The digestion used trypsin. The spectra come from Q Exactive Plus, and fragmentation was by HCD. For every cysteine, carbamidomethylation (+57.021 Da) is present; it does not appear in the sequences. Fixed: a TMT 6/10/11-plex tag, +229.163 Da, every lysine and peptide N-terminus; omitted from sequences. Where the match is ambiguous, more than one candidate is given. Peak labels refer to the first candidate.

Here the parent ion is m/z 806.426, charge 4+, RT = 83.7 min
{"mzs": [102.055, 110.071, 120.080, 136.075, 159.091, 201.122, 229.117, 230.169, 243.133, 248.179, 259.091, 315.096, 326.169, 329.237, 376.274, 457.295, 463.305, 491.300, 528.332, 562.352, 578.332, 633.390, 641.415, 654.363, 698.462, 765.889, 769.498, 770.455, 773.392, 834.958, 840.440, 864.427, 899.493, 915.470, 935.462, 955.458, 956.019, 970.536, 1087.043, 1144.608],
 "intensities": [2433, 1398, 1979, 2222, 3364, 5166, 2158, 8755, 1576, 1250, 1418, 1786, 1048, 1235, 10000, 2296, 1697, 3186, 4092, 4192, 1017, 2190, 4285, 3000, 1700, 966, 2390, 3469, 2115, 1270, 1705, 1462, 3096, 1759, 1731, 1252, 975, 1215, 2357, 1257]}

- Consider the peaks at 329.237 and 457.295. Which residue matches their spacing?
  Observed difference: 128.058. Matching residue: glutamine (Q). Residue mass: 128.059.

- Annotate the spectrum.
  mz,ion
376.274,y1 +K
491.300,y2 +D
654.363,y3 +Y
840.440,y4 +W
955.458,y5 +D
329.237,b1 +V
457.295,b2 +Q
528.332,b3 +A
641.415,b4 +L
770.455,b5 +E
899.493,b6 +E
970.536,b7 +A
201.122,int(DL-CO)
229.117,int(DL)
243.133,int(LE)
259.091,int(EE)
102.055,immonium E
136.075,immonium Y
159.091,immonium W
230.169,tag ion

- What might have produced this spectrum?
  VQALEEANNDLENKIQDWYDK
Est. probability: 0.99
Not ruled out: none found

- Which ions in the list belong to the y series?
  y1, y2, y3, y4 and y5.

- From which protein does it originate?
  Keratin, type I cytoskeletal 9 (KRT9, P35527, Homo sapiens), residues 171 to 191.

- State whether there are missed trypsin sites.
  Cleavage did not occur after K14; the total is 1.